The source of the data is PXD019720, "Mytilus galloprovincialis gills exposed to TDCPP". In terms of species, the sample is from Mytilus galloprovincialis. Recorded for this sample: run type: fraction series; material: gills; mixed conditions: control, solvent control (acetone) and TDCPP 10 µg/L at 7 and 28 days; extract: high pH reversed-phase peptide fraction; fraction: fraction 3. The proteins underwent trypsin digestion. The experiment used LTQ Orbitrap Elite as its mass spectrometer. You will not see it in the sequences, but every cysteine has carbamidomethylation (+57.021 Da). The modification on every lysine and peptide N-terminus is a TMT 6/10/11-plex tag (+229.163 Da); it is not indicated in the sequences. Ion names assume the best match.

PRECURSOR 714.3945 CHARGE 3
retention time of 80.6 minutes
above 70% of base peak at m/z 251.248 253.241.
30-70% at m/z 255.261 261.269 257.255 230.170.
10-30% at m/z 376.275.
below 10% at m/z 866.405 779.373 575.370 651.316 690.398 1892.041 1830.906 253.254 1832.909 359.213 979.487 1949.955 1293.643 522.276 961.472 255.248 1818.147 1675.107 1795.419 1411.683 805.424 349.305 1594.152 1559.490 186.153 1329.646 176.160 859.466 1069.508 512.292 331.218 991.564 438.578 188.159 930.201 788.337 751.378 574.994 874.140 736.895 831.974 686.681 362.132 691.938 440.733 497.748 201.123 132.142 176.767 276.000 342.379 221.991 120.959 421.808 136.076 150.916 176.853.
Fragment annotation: [(136.076, "imm. Y"), (230.170, "cleaved tag"), (331.218, "a1"), (359.213, "b1"), (376.275, "y1"), (522.276, "b2"), (575.370, "y3"), (651.316, "b3"), (690.398, "y4"), (751.378, "a4"), (779.373, "b4"), (805.424, "y5"), (866.405, "b5"), (961.472, "b6-H2O"), (979.487, "b6")]
Plausible peptides:
1. EYEQSIKDDQAK (0.90)
Mods: only the fixed ones; Theoretical neutral mass: 2140.1620 Da; Mass error: -0.2 ppm; Explained intensity: 20%; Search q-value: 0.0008; Protein match: Trichohyalin-plectin-homology domain-containing protein (MGAL_10B032297, A0A8B6CA14); Protein positions: 187-198; Taxon: Mytilus galloprovincialis; Neutral mass: 2140.162 Da; Order taken from the database: Q10-A11